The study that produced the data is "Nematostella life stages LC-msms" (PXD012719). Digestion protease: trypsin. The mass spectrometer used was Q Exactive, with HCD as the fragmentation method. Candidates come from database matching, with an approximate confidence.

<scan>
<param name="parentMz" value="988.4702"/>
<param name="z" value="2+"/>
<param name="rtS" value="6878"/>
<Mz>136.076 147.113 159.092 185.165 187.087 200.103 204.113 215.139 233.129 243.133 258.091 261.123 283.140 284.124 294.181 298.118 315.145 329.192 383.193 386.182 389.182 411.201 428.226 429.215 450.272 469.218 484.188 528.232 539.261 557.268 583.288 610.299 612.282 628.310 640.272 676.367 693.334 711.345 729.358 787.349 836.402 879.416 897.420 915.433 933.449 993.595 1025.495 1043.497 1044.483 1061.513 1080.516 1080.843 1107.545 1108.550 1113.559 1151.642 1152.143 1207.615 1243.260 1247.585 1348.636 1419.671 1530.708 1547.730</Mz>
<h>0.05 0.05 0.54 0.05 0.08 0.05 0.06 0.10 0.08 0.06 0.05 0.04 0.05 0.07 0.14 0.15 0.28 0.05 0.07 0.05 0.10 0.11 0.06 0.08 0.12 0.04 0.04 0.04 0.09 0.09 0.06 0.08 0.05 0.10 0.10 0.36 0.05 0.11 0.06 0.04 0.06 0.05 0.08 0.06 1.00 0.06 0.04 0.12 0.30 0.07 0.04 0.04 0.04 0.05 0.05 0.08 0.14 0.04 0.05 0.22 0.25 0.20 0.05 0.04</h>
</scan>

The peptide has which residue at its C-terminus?
The residue is lysine (K).

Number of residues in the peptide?
Its length is 16 residues.

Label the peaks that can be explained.
933.449 -> y8 | 159.092 -> W immonium | 676.367 -> y6 | 1044.483 -> y9-NH3 | 315.145 -> WQ internal | 1348.636 -> y11 | 1247.585 -> y10 | 1419.671 -> y12 | 294.181 -> y2 | 450.272 -> y4 | 1043.497 -> b8 | 711.345 -> b6-H2O | 411.201 -> b3-H2O | 628.310 -> b5 | 640.272 -> PC(cam)PEGV internal | 215.139 -> a2 | 557.268 -> b4 | 539.261 -> b4-H2O | 897.420 -> b7-H2O | 429.215 -> b3 | 610.299 -> b5-H2O | 284.124 -> PEG internal | 1061.513 -> y9 | 383.193 -> PEGV internal | 915.433 -> b7 | 243.133 -> b2 | 729.358 -> b6 | 836.402 -> y7 | 258.091 -> PC(cam) internal | 386.182 -> WQA internal | 200.103 -> QA internal | 1530.708 -> y13-NH3 | 147.113 -> y1 | 1547.730 -> y13 | 1025.495 -> b8-H2O | 484.188 -> PC(cam)PE internal

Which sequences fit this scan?
1. ELWQATWQPC(cam)PEGVFK (0.99)

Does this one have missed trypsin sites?
Missed sites: 0.

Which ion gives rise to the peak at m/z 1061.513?
The signal at m/z 1061.513 corresponds to y9, namely the last 9 residues (QPCPEGVFK), charge 1+.

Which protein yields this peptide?
Eukaryotic translation initiation factor 2A (NEMVEDRAFT_v1g243561, A7S8G4), residues 404 to 419.